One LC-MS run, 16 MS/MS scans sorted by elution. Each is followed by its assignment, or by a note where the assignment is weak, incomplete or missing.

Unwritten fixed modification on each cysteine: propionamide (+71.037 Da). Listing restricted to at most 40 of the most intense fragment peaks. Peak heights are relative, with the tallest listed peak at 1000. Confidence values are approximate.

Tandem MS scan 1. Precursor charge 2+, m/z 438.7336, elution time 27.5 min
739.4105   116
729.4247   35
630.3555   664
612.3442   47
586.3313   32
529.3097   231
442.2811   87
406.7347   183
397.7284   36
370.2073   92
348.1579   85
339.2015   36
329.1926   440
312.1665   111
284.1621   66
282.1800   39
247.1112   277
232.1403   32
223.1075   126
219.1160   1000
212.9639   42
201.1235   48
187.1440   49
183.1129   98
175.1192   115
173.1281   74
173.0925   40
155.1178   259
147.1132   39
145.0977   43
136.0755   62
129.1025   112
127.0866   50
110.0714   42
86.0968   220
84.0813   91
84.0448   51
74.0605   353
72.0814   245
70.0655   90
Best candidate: M(ox)VTSIPGR
Estimated confidence: 99%
Precursor mass error: -1.0 ppm | Explained intensity: 77% | Protein's organism: Bos taurus
Explained peaks:
mz,ion
70.0655,immonium P
72.0814,immonium V
74.0605,immonium T
86.0968,immonium L/I
173.1281,internal VT-CO
175.1192,y1
183.1129,b2-CH4SO
201.1235,internal VT
219.1160,a2
232.1403,y2
247.1112,b2
284.1621,b3-CH4SO
312.1665,y3-NH3
329.1926,y3
348.1579,b3
406.7347,prec-CH4SO++
442.2811,y4
529.3097,y5
612.3442,y6-H2O
630.3555,y6
729.4247,y7

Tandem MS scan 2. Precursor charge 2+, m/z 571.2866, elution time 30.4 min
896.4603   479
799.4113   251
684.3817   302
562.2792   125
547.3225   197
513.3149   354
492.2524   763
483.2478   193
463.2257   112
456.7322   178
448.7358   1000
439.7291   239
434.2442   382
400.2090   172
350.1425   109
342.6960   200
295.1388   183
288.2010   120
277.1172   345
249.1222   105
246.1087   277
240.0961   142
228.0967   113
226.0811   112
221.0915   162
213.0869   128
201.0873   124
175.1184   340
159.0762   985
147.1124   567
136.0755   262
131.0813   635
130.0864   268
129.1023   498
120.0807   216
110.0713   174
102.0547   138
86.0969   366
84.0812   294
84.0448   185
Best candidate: SASPDHICIK
Estimated confidence: 99%
Precursor mass error: -1.0 ppm | Explained intensity: 75% | Protein's organism: Bos taurus
Explained peaks:
mz,ion
84.0812,immonium K-NH3
86.0969,immonium L/I
110.0713,immonium H
129.1023,y1-H2O
130.0864,y1-NH3
131.0813,a2
147.1124,y1
159.0762,b2
213.0869,internal PD
228.0967,b3-H2O
246.1087,b3
342.6960,y5++
350.1425,internal PDH
400.2090,y6++
434.2442,y3
439.7291,y7-H2O++
448.7358,y7++
463.2257,internal PDHI
483.2478,y8-H2O++
492.2524,y8++
547.3225,y4
562.2792,prec-H2O++
684.3817,y5
799.4113,y6
896.4603,y7

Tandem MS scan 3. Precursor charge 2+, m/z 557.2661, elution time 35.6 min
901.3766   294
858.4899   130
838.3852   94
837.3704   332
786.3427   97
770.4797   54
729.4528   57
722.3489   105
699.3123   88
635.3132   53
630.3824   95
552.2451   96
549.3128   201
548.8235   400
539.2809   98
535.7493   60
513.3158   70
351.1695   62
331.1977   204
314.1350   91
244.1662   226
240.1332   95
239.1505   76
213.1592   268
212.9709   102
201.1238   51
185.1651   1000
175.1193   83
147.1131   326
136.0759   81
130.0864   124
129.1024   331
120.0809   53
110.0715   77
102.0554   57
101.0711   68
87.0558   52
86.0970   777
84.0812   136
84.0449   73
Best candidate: VLDSFSNGM(ox)K
Estimated confidence: 99%
Precursor mass error: +0.4 ppm | Explained intensity: 62% | Protein's organism: Bos taurus
Explained peaks:
mz,ion
84.0812,immonium K-NH3
86.0970,immonium L/I
87.0558,immonium N
120.0809,immonium F
129.1024,y1-H2O
130.0864,y1-NH3
147.1131,y1
185.1651,a2
213.1592,b2
351.1695,y3
552.2451,y5
635.3132,y6-CH4SO
699.3123,y6
722.3489,y7-CH4SO
786.3427,y7
837.3704,y8-CH4SO
901.3766,y8

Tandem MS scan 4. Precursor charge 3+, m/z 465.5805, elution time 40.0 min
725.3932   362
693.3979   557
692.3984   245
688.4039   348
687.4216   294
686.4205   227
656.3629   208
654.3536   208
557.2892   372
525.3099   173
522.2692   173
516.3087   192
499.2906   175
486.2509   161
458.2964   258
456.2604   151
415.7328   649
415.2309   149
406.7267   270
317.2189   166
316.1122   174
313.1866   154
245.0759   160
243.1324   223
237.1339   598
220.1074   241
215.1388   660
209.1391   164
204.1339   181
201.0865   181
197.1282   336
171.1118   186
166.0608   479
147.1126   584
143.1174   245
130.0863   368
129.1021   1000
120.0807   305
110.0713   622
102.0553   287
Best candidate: KLEGPEAEHLGSK
Estimated confidence: 90%
Precursor mass error: -0.3 ppm | Explained intensity: 29% | Protein's organism: Bos taurus
Explained peaks:
mz,ion
102.0553,immonium E
110.0713,immonium H
129.1021,y1-H2O
130.0863,y1-NH3
147.1126,y1
525.3099,b5
654.3536,b6
725.3932,b7

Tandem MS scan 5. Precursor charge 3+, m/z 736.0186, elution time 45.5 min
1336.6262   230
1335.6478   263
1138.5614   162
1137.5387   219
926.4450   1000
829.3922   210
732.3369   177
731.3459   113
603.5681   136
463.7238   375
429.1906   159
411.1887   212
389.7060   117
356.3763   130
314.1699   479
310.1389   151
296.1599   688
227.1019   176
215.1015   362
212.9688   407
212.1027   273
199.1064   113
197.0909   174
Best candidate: (ac)-ATVEPETTPTPNPPPTEEEK
Estimated confidence: 90%
Precursor mass error: +0.7 ppm | Explained intensity: 71% | Protein's organism: Bos taurus
Explained peaks:
mz,ion
197.0909,b2-H2O
199.1064,internal TP
212.1027,internal PN
215.1015,b2
227.1019,internal EP
296.1599,b3-H2O
314.1699,b3
463.7238,y8++
732.3369,y6
829.3922,y7
926.4450,y8
1137.5387,y10
1335.6478,y12

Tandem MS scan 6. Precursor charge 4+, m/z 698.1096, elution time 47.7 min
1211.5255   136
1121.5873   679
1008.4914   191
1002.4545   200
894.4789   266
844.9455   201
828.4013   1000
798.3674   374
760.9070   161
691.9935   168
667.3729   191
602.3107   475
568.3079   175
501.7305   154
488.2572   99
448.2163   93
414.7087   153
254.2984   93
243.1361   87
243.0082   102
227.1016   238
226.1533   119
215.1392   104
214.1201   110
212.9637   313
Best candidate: RPTPGSSDPLIKPSSPAVCPEPSSSPK
Estimated confidence: 90%
Precursor mass error: +1.0 ppm | Explained intensity: 73%
Explained peaks:
mz,ion
226.1533,y2-H2O
227.1016,internal PE
414.7087,y8++
448.2163,b9++
501.7305,y9++
602.3107,y6
760.9070,b15++
798.3674,b8
828.4013,y8
844.9455,b17++
894.4789,b18++
1002.4545,y9
1008.4914,b10
1121.5873,b11

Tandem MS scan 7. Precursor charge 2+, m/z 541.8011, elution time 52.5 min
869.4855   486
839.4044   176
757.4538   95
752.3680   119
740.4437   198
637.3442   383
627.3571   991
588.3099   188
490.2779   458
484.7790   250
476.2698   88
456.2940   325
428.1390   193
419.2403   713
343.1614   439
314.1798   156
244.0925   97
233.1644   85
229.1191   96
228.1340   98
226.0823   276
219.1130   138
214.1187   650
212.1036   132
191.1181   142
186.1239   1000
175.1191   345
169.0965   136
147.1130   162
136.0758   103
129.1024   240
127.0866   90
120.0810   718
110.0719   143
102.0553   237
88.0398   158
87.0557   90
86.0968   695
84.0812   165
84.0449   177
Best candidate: NVEIPQLNR
Estimated confidence: 99%
Precursor mass error: -0.3 ppm | Explained intensity: 52% | Protein's organism: Bos taurus
Explained peaks:
mz,ion
84.0449,immonium E-H2O
86.0968,immonium L/I
87.0557,a1
102.0553,immonium E
175.1191,y1
186.1239,a2
214.1187,b2
228.1340,internal LN
229.1191,internal VE
314.1798,y5++
343.1614,b3
476.2698,y8-NH3++
484.7790,y8++
627.3571,y5
740.4437,y6
869.4855,y7

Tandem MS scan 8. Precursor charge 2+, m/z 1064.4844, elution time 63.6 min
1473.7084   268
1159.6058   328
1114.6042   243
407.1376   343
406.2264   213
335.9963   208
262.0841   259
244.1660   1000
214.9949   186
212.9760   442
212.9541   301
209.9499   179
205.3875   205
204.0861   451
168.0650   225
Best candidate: CSYTEDAQCIDGTIEIPK
Estimated confidence: 60%
Explained peaks:
mz,ion
244.1660,y2
262.0841,b2
407.1376,b3-H2O
1159.6058,y10
1473.7084,y13

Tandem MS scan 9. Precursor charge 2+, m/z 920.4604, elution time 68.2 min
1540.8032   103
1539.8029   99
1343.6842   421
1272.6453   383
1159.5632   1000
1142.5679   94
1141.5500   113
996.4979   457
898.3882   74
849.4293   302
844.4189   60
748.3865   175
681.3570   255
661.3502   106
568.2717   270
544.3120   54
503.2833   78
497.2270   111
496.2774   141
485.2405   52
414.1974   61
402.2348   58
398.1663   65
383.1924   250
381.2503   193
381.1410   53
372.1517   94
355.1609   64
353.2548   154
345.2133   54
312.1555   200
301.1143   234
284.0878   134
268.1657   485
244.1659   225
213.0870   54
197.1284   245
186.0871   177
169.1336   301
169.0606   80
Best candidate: GQDPVAIYFTSGTTGTPK
Estimated confidence: 99%
Precursor mass error: +0.7 ppm | Explained intensity: 89% | Protein's organism: Bos taurus
Explained peaks:
mz,ion
169.0606,b2-NH3
169.1336,internal PV-CO
186.0871,b2
197.1284,internal PV
213.0870,internal DP
244.1659,y2
268.1657,internal PVA
284.0878,b3-NH3
301.1143,b3
312.1555,internal DPV
345.2133,y3
381.1410,b4-NH3
381.2503,internal PVAI
383.1924,internal DPVA
398.1663,b4
402.2348,y4
503.2833,y5
544.3120,internal PVAIY
568.2717,b6
661.3502,y7
681.3570,b7
748.3865,y8
844.4189,b8
849.4293,y9
996.4979,y10
1141.5500,y11-H2O
1159.5632,y11
1272.6453,y12
1343.6842,y13
1539.8029,y15
1540.8032,y15 13C

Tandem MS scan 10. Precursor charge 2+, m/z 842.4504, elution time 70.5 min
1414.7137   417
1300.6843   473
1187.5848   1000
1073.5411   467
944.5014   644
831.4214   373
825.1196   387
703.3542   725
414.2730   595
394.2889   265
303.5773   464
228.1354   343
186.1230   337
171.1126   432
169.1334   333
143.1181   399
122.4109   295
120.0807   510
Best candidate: GIVNLNELQSSDGPLK
Estimated confidence: 99%
Precursor mass error: +1.4 ppm | Explained intensity: 69% | Protein's organism: Bos taurus
Explained peaks:
mz,ion
143.1181,a2
171.1126,b2
228.1354,internal NL
414.2730,y4
703.3542,y7
831.4214,y8
944.5014,y9
1073.5411,y10
1187.5848,y11
1300.6843,y12
1414.7137,y13

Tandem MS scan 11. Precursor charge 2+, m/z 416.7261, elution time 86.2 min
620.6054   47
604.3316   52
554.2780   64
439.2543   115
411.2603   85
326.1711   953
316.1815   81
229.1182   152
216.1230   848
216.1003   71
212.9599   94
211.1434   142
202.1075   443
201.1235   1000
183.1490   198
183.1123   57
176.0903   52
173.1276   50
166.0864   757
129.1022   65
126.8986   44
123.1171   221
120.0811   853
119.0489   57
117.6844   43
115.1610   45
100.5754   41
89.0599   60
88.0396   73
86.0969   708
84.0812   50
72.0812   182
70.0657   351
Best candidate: DLPLDLF
Estimated confidence: 95%
Precursor mass error: -0.2 ppm | Explained intensity: 68% | Protein's organism: Bos taurus
Explained peaks:
mz,ion
70.0657,immonium P
86.0969,immonium L/I
88.0396,a1
120.0811,immonium F
166.0864,y1
183.1490,internal LP-CO
201.1235,a2
211.1434,internal LP
229.1182,b2
326.1711,b3
411.2603,a4
439.2543,b4
554.2780,b5
604.3316,y5

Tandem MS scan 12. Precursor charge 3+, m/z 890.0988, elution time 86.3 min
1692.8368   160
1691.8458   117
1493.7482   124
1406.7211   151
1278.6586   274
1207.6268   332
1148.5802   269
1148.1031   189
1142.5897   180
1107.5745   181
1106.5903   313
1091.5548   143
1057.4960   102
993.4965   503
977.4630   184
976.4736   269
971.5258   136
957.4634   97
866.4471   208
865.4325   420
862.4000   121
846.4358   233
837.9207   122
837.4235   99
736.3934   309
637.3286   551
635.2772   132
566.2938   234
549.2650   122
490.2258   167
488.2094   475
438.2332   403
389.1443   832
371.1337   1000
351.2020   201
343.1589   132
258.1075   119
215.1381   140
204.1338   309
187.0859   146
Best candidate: DSWVFGGIDPTSGAATLQEVAQSFGK
Estimated confidence: 99%
Precursor mass error: -2.7 ppm | Explained intensity: 80% | Protein's organism: Bos taurus
Explained peaks:
mz,ion
204.1338,y2
215.1381,internal TL
258.1075,internal QE
343.1589,internal GGID
351.2020,y3
371.1337,b3-H2O
389.1443,b3
438.2332,y4
488.2094,b4
549.2650,y5-NH3
566.2938,y5
635.2772,b5
637.3286,y6
736.3934,y7
837.4235,y17-H2O++
837.9207,y17-NH3++
846.4358,y17++
862.4000,b8
865.4325,y8
976.4736,y9-NH3
993.4965,y9
1106.5903,y10
1207.6268,y11
1278.6586,y12
1406.7211,y14
1493.7482,y15
1691.8458,y17
1692.8368,y17 13C

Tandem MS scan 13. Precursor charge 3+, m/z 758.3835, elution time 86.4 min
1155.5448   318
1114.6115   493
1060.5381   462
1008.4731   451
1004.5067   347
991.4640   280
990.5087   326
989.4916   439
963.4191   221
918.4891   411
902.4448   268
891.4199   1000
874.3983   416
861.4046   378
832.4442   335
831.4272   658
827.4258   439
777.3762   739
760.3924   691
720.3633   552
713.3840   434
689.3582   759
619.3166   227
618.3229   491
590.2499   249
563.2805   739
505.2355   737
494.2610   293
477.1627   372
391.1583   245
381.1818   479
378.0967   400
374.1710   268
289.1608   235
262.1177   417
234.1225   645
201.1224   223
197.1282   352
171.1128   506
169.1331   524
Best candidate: DDM(ox)VLPFEPVPVIEIPDFGK
Estimated confidence: 90%
Also possible: AVANETGAFFFLINGPEIM(ox)SK as its M+1 isotope (5%)
The fragments do not clearly separate these candidates.
Precursor mass error: -2.2 ppm | Explained intensity: 16% | Protein's organism: Bos taurus
Explained peaks, assuming the first:
mz,ion
378.0967,b3
477.1627,b4
563.2805,y5
590.2499,b5
918.4891,y8
963.4191,b8
1114.6115,y10
Another precursor seems to contribute: NFESLSEAFSVASAAAALSENR (3+), giving b2 262.1177, y2 289.1608, b3 391.1583, y4 505.2355, y5 618.3229, y6 689.3582, y7 760.3924, y8 831.4272, y11 1060.5381

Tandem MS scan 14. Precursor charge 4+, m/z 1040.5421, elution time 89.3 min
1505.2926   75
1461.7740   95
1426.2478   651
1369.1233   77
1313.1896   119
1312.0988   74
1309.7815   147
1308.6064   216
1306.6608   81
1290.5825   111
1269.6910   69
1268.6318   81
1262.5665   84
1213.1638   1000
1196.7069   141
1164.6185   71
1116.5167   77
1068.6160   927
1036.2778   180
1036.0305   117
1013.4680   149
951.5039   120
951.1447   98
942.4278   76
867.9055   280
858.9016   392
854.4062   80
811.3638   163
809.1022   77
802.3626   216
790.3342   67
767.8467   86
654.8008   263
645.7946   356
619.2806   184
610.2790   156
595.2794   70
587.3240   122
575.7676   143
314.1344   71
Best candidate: IESHQEAFAHSAPESLPDTFEEAVNILKPSAIIGVAGAGR
Estimated confidence: 90%
Precursor mass error: +8.9 ppm | Explained intensity: 90% | Protein's organism: Bos taurus
Explained peaks:
mz,ion
314.1344,internal PES
575.7676,b10++
587.3240,y7
595.2794,b5
610.2790,b11-H2O++
619.2806,b11++
645.7946,b12-H2O++
654.8008,b12++
767.8467,b14++
802.3626,b15-H2O++
809.1022,y24+++
811.3638,b15++
858.9016,b16-H2O++
867.9055,b16++
942.4278,b8
1013.4680,b9
1036.0305,prec-H2O++++
1036.2778,prec-NH3++++
1068.6160,y12
1164.6185,y23++
1196.7069,y13
1213.1638,y24++
1262.5665,b23++
1269.6910,y25++
1290.5825,b12-H2O
1308.6064,b12
1309.7815,y14
1312.0988,b24++
1369.1233,b25++
1426.2478,y28++
1461.7740,y29++
1505.2926,y30++

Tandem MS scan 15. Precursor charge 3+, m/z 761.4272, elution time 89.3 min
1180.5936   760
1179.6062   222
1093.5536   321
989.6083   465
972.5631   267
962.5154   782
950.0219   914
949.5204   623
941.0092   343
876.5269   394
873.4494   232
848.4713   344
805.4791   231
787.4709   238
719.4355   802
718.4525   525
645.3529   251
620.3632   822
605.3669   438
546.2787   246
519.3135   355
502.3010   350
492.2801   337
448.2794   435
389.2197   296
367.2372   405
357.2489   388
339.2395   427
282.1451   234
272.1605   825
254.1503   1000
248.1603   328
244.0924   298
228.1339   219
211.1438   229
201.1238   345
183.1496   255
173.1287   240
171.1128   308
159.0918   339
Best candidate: LGTLPPSPLLLSMNEVTASLTK
Estimated confidence: 99%
Precursor mass error: -0.2 ppm | Explained intensity: 75% | Protein's organism: Bos taurus
Explained peaks:
mz,ion
171.1128,b2
173.1287,internal LS-CO
183.1496,internal LP-CO
201.1238,internal LS
211.1438,internal LP
244.0924,internal NE
248.1603,y2
254.1503,b3-H2O
272.1605,b3
282.1451,internal PPS
367.2372,b4-H2O
448.2794,y4
492.2801,internal PPSPL
519.3135,y5
605.3669,internal PPSPLL
620.3632,y6
719.4355,y7
848.4713,y8
876.5269,b9
941.0092,y18-NH3++
949.5204,y18++
950.0219,y18++ 13C
962.5154,y9
989.6083,b10
1093.5536,y10
1180.5936,y11

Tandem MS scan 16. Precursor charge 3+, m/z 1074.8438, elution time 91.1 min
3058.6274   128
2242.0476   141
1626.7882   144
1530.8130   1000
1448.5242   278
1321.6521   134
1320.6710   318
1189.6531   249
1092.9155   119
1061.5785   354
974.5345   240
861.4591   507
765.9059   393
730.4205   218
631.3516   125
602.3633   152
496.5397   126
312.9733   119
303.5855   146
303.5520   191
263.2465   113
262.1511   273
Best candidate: AMEGLGM(ox)DEGDGEGTILPIMQSIMQNLLSR
Estimated confidence: 45%
Also possible: AM(ox)EGLGMDEGDGEGTILPIMQSIMQNLLSR (45%)
Same sequence; the site is what is uncertain.
Protein's organism: Bos taurus
Explained peaks, assuming the first:
mz,ion
262.1511,y2
602.3633,y5
730.4205,y6
765.9059,y13++
861.4591,y7
974.5345,y8
1061.5785,y9
1189.6531,y10
1320.6710,y11
1448.5242,b15-H2O
1530.8130,y13

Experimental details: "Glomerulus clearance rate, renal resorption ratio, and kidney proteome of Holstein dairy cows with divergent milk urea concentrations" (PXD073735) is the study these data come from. This sample is of Bos taurus origin. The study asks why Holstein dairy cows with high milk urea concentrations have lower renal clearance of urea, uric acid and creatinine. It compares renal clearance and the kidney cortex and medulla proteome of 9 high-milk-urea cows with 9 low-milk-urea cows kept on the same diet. Sample details: strain: German Holstein; material: kidney cortex and medulla; medium: total mixed ration, 15% crude protein. Digestion protease: trypsin. Instrument used: Q Exactive HF.